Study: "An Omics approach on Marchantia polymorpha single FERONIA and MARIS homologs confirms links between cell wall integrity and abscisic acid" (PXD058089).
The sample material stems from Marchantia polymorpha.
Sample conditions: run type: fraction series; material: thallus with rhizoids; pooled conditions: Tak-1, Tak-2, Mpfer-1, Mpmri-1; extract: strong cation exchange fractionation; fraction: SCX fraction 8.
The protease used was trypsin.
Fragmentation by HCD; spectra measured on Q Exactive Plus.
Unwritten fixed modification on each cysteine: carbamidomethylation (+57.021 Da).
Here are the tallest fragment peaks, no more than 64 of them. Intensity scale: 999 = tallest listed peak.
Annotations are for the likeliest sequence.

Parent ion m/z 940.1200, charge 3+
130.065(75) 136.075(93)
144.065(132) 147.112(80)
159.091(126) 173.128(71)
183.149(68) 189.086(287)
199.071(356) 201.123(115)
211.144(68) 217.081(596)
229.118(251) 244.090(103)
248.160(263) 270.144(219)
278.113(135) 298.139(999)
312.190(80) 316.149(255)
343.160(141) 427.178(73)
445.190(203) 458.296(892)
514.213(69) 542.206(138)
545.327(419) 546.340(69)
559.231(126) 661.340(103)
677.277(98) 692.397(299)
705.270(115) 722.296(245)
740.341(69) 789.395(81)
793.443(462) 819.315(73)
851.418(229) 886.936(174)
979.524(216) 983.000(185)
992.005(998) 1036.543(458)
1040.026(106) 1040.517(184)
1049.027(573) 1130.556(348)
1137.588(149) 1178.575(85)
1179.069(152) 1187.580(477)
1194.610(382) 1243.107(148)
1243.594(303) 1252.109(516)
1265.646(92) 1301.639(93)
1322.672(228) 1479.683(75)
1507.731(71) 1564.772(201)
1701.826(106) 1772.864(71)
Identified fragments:
147.112: y1
248.160: y2
458.296: y4
545.327: y5
692.397: y6
793.443: y7
979.524: y8
1036.543: y9
1137.588: y10
1194.610: y11
1265.646: y12
1322.672: y13
1564.772: y16
1701.826: y17
851.418: y17²⁺
1772.864: y18
886.936: y18²⁺
992.005: y20²⁺
1049.027: y21²⁺
1130.556: y22²⁺
1187.580: y23²⁺
1252.109: y24²⁺
1301.639: y25²⁺
217.081: b2
316.149: b3
445.190: b4
559.231: b5
722.296: b6
983.000: y20-H2O²⁺
1040.026: y21-H2O²⁺
1040.517: y21-NH3²⁺
1178.575: y23-H2O²⁺
1179.069: y23-NH3²⁺
1243.594: y24-NH3²⁺
199.071: b2-H2O
298.139: b3-H2O
427.178: b4-H2O
542.206: b5-NH3
705.270: b6-NH3
819.315: b7-NH3
189.086: a2
173.128: internal-TV-CO
183.149: internal-PI-CO
201.123: internal-TV
211.144: internal-PI
229.118: internal-VE
244.090: internal-EN
278.113: internal-NY
312.190: internal-PLT
343.160: internal-VEN
136.075: Y immonium
159.091: W immonium
Call: DTVENYNPIAHGGQGAGTGWTFSPLTK, probability 99%
Matched intensity: 92% | Backbone bonds with an ion: 21 of 26 | Observed mass: 2817.338 Da | Residues whose order the peaks leave open: D1-T2, P8-I9, G12-Q14, P24-L25